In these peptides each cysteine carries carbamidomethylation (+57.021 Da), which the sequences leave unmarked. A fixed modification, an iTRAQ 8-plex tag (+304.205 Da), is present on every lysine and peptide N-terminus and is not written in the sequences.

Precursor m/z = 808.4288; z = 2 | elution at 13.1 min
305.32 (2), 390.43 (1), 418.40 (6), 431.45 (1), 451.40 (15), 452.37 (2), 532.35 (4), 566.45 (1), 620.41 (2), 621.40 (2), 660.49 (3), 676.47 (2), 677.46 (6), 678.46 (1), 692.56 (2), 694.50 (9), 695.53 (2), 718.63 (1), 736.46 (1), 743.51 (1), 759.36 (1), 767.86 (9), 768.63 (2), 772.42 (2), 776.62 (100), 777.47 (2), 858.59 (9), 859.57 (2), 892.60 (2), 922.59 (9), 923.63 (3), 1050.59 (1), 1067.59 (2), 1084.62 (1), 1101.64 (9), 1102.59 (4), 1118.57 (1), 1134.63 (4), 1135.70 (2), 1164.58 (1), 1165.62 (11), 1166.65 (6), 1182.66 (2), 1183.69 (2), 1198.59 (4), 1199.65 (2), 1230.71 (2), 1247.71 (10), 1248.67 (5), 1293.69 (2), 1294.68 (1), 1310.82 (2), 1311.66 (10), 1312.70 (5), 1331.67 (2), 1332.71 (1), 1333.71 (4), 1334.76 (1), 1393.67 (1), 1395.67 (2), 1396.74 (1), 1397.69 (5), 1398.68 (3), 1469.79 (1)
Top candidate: LNQM[Oxidation]DQDK, probability 0.99
Molecular formula: C53[13C]14H114N18[15N]2O23S
Precursor mass error: -4.1 ppm
Share of listed intensity explained: 28%
Backbone bonds with an ion: 6 of 7
Source protein: DNA replication licensing factor MCM2 (Mcm2, D3ZP96)
Protein positions: 736-743
Order taken from the database: M4-D5
Peak labels:
  418.40 b1+
  451.40 y1+
  452.37 y1+ iso1
  532.35 b2+
  566.45 y2+
  660.49 b3+
  676.47 y3-H2O+
  677.46 y3-NH3+
  678.46 y3-NH3+ iso1
  694.50 y3+
  695.53 y3+ iso1
  922.59 b5+
  923.63 b5+ iso1
  1050.59 b6+
  1165.62 b7+
  1166.65 b7+ iso1
  1198.59 y7+
  1199.65 y7+ iso1

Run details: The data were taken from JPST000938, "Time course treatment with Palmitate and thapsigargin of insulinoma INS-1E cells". This sample is of Rattus rattus origin. Sample details: material: INS-1E insulinoma cells; strain: INS-1E. Digestion protease: trypsin. Spectra were acquired by CID fragmentation; the instrument was LTQ Orbitrap Velos. Fragments were measured at unit resolution, so match them within 0.5 m/z.